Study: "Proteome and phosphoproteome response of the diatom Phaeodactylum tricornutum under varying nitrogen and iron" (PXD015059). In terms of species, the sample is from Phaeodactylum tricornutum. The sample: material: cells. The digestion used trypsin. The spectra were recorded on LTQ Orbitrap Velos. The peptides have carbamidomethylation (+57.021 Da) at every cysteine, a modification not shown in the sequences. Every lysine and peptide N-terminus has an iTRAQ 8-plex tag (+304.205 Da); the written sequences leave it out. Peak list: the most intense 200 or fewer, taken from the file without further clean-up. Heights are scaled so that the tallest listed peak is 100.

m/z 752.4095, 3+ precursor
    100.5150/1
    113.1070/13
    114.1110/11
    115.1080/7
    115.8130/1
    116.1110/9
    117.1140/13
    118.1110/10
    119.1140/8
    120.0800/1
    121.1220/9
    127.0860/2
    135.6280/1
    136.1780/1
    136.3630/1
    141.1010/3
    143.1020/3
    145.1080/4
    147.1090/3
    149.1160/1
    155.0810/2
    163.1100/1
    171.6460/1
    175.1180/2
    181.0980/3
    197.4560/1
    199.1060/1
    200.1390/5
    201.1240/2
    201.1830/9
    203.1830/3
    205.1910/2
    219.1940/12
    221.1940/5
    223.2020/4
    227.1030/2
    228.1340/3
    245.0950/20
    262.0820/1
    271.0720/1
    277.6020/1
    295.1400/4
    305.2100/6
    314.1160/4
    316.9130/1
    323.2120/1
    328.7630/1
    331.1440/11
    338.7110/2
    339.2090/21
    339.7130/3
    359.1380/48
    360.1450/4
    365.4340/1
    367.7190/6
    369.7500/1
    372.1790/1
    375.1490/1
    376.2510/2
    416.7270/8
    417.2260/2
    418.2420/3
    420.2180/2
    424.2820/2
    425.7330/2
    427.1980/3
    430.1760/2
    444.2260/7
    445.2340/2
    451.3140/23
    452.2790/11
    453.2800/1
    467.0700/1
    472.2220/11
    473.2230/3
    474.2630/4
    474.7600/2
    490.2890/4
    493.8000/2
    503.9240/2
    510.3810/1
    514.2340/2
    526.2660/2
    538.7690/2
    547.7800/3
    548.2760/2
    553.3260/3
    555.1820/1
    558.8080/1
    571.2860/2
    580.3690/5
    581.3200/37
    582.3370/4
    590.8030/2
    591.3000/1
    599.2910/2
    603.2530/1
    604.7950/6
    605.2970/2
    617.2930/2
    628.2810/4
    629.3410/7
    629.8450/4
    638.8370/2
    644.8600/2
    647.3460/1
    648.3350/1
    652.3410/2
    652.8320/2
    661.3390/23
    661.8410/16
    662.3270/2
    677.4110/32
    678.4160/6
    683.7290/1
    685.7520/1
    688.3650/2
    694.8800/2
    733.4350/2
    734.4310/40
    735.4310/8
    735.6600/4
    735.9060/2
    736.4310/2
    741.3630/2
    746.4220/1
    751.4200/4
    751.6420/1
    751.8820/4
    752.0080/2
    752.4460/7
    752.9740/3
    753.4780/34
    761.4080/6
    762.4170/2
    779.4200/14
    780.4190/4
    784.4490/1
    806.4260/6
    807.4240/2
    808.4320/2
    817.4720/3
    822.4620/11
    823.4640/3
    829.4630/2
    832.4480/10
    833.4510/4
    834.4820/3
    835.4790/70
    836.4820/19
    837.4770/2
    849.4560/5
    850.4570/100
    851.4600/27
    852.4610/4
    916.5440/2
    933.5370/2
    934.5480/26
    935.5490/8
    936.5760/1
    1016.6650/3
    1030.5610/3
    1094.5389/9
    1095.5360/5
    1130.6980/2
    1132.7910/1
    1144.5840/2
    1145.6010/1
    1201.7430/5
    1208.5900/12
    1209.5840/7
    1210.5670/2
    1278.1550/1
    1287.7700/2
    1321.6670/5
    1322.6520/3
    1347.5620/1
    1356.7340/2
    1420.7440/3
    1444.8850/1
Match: FEPTAPM[Oxidation]NLVTGPEK, probability 0.99
Modified residues: oxidation on M7
Elemental formula: C87[13C]14H163N23[15N]2O30S
Monoisotopic mass: 2254.2129 Da
Precursor mass error: -2.8 ppm
Bond coverage: 11 of 14
Measured neutral mass: 2254.207 Da
Order not fixed by the main ion series: P3-T4, P6-M7, P13-E14
Fragment assignments: 850.4570 = b5 | 835.4790 = y5 | 359.1380 = internal-PM[Oxidation]N | 734.4310 = y4 | 581.3200 = b2 | 677.4110 = y3 | 851.4600 = b5 13C | 934.5480 = y6 | 451.3140 = y1 | 339.2090 = y3(2+) | 245.0950 = internal-PM[Oxidation] | 836.4820 = y5 13C | 779.4200 = b4 | 113.1070 = reporter ion | 117.1140 = reporter ion | 1208.5900 = b8 | 822.4620 = a5 | 452.2790 = b1 | 472.2220 = internal-PM[Oxidation]NL | 114.1110 = reporter ion | 832.4480 = b5-H2O | 118.1110 = reporter ion | 121.1220 = reporter ion | 1094.5389 = b7 | 116.1110 = reporter ion | 735.4310 = y4 13C | 119.1140 = reporter ion | 935.5490 = y6 13C | 1209.5840 = b8 13C | 115.1080 = reporter ion | 678.4160 = y3 13C | 305.2100 = cleaved tag | 367.7190 = y4(2+) | 761.4080 = b4-H2O | 1321.6670 = b9 | 1095.5360 = b7 13C | 200.1390 = internal-NL-CO | 751.4200 = a4 | 852.4610 = b5 13C2 | 360.1450 = internal-PM[Oxidation]N 13C | 833.4510 = b5-H2O 13C | 780.4190 = b4 13C | 339.7130 = y3(2+) 13C | 817.4720 = y5-H2O | 228.1340 = internal-NL | 418.2420 = y5(2+) | 823.4640 = a5 13C | 1420.7440 = b10 | 181.0980 = internal-PT-H2O | 473.2230 = internal-PM[Oxidation]NL 13C | 553.3260 = a2 | 916.5440 = y6-H2O | 155.0810 = internal-GP | 1356.7340 = b10-CH4SO | 762.4170 = b4-H2O 13C | 201.1240 = internal-VT | 514.2340 = internal-PTAPM[Oxidation] | 430.1760 = internal-APM[Oxidation]N | 127.0860 = internal-GP-CO | 571.2860 = internal-PM[Oxidation]NLV | 424.2820 = a1 | 736.4310 = y4 13C2 | 227.1030 = internal-EP | 1144.5840 = b8-CH4SO | 262.0820 = internal-M[Oxidation]N | 199.1060 = internal-PT | 453.2800 = b1 13C